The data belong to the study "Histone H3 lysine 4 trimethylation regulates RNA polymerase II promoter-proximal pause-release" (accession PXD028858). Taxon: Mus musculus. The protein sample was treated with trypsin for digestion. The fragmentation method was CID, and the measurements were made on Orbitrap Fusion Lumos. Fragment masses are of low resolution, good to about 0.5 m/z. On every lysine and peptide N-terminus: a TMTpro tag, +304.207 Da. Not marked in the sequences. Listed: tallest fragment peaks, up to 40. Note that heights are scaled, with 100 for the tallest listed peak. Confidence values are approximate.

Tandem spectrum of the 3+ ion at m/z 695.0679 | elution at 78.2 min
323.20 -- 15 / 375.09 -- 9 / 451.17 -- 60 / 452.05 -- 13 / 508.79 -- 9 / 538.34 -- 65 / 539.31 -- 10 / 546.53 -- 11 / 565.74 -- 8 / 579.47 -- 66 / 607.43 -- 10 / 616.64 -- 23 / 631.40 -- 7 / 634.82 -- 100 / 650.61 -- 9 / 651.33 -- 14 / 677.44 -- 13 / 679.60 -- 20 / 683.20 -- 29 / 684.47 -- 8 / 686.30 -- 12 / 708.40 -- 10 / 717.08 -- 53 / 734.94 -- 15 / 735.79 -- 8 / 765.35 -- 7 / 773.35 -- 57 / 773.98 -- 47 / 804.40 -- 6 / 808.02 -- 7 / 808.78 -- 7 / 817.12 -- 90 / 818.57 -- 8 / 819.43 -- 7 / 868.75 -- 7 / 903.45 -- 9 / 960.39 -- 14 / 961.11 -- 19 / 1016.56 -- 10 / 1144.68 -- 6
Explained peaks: 451.17 [y1], 452.05 [y1 iso1], 508.79 [b6 2+], 538.34 [y2], 539.31 [y2 iso1], 607.43 [b8-H2O 2+], 616.64 [b8 2+], 631.40 [y10-H2O 2+], 651.33 [y3], 679.60 [b10-H2O 2+], 708.40 [y4], 717.08 [b11 2+], 765.35 [y5], 773.35 [b12 2+], 804.40 [b4], 808.02 [b13-H2O 2+], 817.12 [b13 2+], 903.45 [b5], 1016.56 [b6], 1144.68 [b7]
Top candidate: EQQ(+0.98)IVIQSSGGLSK
Match confidence: 50%
Alternatives: EQ(+0.98)QIVIQSSGGLSK (45%)
Neutral mass: 2082.182 Da